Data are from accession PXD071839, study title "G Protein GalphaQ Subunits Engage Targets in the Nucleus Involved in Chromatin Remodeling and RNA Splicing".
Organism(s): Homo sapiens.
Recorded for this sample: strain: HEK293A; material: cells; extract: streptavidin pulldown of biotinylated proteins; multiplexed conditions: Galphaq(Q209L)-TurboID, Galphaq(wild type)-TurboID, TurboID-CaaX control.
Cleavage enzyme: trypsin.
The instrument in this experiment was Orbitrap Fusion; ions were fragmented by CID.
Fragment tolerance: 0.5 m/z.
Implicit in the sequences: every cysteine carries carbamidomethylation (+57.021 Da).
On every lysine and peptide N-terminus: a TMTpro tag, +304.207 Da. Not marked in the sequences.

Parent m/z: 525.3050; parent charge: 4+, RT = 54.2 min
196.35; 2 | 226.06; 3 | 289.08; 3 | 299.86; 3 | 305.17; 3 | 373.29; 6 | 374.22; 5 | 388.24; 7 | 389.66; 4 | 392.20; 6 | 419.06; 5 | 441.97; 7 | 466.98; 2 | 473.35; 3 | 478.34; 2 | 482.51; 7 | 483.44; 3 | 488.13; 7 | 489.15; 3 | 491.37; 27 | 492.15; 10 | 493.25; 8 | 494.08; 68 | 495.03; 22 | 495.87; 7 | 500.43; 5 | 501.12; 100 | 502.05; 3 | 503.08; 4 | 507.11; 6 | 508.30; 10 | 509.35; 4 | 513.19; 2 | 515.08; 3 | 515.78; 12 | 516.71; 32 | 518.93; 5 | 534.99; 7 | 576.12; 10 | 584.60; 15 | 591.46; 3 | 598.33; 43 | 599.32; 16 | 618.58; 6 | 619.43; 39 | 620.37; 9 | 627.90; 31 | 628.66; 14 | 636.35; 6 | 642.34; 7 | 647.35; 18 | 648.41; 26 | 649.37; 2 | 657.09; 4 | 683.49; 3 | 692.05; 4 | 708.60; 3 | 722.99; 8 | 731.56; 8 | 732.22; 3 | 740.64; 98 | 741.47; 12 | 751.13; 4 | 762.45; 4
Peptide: SVQPQSHKPQPTR (confident)
Modifications: only the fixed ones | Molecular formula: C79[13C]14H154N24[15N]4O26 | Backbone bonds with an ion: 8 of 12 | Residues whose order the peaks leave open: P4-Q5, P9-Q10, P11-R13
Annotation: 373.29 = y3, 598.33 = y5, 515.78 = y6++, 584.60 = y7++, 627.90 = y8++, 740.64 = y10++, 494.08 = y10+++, 392.20 = b1, 491.37 = b2, 619.43 = b3, 501.12 = y4 or b8+++, 576.12 = b10+++ or y7-NH3++, 599.32 = y5 M+1, 620.37 = b3 M+1